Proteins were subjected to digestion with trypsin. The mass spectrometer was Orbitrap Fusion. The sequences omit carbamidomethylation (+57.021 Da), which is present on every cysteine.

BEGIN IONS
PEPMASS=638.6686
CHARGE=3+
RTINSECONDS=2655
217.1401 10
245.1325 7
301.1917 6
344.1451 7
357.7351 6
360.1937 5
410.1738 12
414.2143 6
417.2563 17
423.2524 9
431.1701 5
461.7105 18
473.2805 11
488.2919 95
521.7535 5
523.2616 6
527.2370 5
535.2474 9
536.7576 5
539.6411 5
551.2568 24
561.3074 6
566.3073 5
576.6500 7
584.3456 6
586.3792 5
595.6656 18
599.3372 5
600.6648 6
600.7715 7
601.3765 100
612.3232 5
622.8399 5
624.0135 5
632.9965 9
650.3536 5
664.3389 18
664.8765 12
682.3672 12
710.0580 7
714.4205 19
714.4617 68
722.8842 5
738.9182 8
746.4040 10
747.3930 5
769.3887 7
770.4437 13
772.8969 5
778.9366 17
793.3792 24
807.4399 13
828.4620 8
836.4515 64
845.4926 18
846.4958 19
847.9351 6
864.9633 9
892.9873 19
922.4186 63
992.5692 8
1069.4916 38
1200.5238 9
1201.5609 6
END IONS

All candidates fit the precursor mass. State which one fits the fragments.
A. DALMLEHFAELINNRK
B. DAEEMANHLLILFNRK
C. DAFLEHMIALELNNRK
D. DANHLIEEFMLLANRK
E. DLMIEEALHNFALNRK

(D)
Ion matches (b and y): 1 for A, 1 for B, 1 for C, 22 for D and 3 for E.

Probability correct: 99%
Explained peaks: 601.38 is y5; 488.29 is y4; 714.46 is y6; 922.42 is b8; 1069.49 is b9; 551.26 is b5; 793.38 is b7; 846.50 is y7 iso1; 845.49 is y7; 664.34 is b6; 461.71 is b8++; 417.26 is y3; 807.44 is y13++; 682.37 is y11++; 1200.52 is b10; 423.25 is y7++; 535.25 is b9++; 633.00 is parent-NH3+++; 992.57 is y8; 738.92 is y12++; 828.46 is y7-NH3; 600.77 is b10++; 245.13 is ML internal; 561.31 is y9++; 301.19 is y5++; 357.74 is y6++; 584.35 is y5-NH3; 523.26 is a5